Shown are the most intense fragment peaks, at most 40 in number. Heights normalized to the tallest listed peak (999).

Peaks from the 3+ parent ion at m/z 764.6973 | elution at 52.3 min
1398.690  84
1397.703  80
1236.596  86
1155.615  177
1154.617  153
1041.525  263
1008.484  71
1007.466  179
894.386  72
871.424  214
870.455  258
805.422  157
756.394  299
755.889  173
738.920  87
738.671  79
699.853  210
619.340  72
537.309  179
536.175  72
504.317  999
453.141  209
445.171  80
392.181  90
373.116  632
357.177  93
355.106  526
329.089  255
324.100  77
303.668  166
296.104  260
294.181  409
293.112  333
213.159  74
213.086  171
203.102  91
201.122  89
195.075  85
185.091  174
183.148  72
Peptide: ETC(+57.02)YEVLNELGLHDDPLFK
Certainty: firm
Theoretical neutral mass: 2291.0780 Da
Bond coverage: 9 of 18
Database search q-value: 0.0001
Neutral mass: 2291.070 Da
Order not shown by the fragments: E1-E5, N8-E9, G11-L12, H13-D14, P16-L17, F18-K19
Assignments: {"y(2) +FK": 294.181, "y(4) +PL": 504.317, "y(5) +D": 619.340, "y(7) +HD": 871.424, "y(9) +GL": 1041.525, "y(10) +L": 1154.617, "y(12) +NE": 1397.703, "y(13)^2+ +L": 755.889, "y(14)^2+ +V": 805.422, "b(2)-H2O": 213.086, "b(3)-H2O": 373.116, "b(4)-H2O": 536.175, "a(2)": 203.102, "int VL": 213.159, "int YE": 293.112, "int C(+57.02)Y-CO": 296.104, "int C(+57.02)Y": 324.100, "int LNE": 357.177, "int YEV": 392.181, "int C(+57.02)YE": 453.141, "y(13)^2+ isotope": 756.394, "y(10) isotope": 1155.615}

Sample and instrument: Sample: Burkholderia sp. H5.7(2011). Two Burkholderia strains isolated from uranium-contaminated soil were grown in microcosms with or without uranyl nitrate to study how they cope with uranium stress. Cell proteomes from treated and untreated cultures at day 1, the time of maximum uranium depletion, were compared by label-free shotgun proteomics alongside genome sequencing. Experimental condition: strain: SRS-46; genome: SAMN08567954; material: cells; treatment: uranyl nitrate; dose: 1000 µM uranium; time: 1 day; medium: 4 M medium with 0.04% yeast extract. The proteins had been digested by trypsin. Analysis was carried out on Q Exactive.